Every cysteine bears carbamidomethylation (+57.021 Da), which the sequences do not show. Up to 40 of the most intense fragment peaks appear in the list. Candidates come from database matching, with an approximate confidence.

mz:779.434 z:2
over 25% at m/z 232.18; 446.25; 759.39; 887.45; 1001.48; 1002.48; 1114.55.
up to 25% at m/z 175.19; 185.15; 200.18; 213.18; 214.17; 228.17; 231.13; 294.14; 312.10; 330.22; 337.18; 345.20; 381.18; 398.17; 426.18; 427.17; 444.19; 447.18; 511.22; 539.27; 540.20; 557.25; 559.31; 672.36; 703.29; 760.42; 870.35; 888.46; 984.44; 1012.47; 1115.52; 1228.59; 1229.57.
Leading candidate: ETVNINQSLLTLGR
Estimated confidence: 99%
Modified residues: none
Chemical formula: C66H116N20O23
Calculated mass: 1556.8522 Da
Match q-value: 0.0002
From protein: Kinesin-like protein Klp61F (Klp61F, P46863)
Position in protein: 281-294
Protein's organism: Drosophila melanogaster
Neutral mass: 1556.853 Da
Residues the ladder does not order: E1-T2
Explained peaks: [(175.19, "y1 +R"), (232.18, "y2 +G"), (345.20, "y3 +L"), (446.25, "y4 +T"), (559.31, "y5 +L"), (672.36, "y6 +L"), (759.39, "y7 +S"), (887.45, "y8 +Q"), (1001.48, "y9 +N"), (1114.55, "y10 +I"), (1228.59, "y11 +N"), (231.13, "b2 +ET"), (330.22, "b3 +V"), (444.19, "b4 +N"), (557.25, "b5 +I"), (870.35, "y8-NH3"), (984.44, "y9-NH3"), (213.18, "b2-H2O"), (312.10, "b3-H2O"), (426.18, "b4-H2O"), (539.27, "b5-H2O"), (447.18, "y4 iso1"), (760.42, "y7 iso1"), (888.46, "y8 iso1"), (1002.48, "y9 iso1"), (1115.52, "y10 iso1"), (1229.57, "y11 iso1")]

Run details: Organisms in this study: Drosophila melanogaster and Homo sapiens. Proteolytic enzyme: trypsin. Tandem mass spectra were obtained on Orbitrap Fusion. Expect fragment mass errors of up to 0.5 m/z.